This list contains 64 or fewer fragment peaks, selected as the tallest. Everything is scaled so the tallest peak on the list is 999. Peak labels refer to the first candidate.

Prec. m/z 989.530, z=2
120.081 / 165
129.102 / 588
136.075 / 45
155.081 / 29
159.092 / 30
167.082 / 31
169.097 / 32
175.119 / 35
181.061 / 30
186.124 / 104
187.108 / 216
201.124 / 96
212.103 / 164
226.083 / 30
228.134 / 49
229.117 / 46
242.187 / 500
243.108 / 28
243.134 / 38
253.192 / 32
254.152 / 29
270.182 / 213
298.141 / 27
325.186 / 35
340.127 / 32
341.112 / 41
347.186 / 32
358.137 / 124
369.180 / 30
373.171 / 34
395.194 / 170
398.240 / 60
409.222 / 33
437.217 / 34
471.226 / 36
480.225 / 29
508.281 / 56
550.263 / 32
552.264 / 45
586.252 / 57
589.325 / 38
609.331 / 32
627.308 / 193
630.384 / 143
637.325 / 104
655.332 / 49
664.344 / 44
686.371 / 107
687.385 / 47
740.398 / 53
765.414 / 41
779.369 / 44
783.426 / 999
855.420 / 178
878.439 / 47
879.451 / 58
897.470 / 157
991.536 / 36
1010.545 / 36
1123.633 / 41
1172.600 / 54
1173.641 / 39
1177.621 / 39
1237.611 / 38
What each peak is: 589.325 is y5; 686.371 is y6 +P; 783.426 is y7 +P; 897.470 is y8 +N; 1010.545 is y9 +L; 1123.633 is y10 +L; 270.182 is b2 +[+57.0215]-VL; 398.240 is b3 +Q; 627.308 is b5 +ND; 740.398 is b6 +I; 855.420 is b7 +D; 765.414 is y7-H2O; 879.451 is y8-H2O; 1177.621 is b10-H2O; 129.102 is a1; 242.187 is a2; 169.097 is int(PA); 201.124 is int(DI-CO); 212.103 is int(NP); 228.134 is int(LN); 229.117 is int(DI); 243.108 is int(QN); 243.134 is int(EL); 298.141 is int(PAE); 325.186 is int(LNP); 358.137 is int(QND); 395.194 is int(PPAE); 508.281 is int(PPAEL); 637.325 is int(PPAELE)
Peptide: [+57.0215]-VLQNDIDLLNPPAELEK
Confidence: 75%
Alternative assignments: anything else (prob. 25%)
Observed mass: 1977.045 Da

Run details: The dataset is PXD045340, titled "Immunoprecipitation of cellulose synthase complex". The material is from Arabidopsis thaliana. The sample: material: seedlings; genotype: expressing LTi6b-GFP; treatment: control bait LTi6b-GFP; time: 10 days old; extract: GFP-Trap immunoprecipitation, on-bead trypsin digest. The protein sample was treated with trypsin for digestion. Acquisition details: instrument Q Exactive, fragmentation HCD.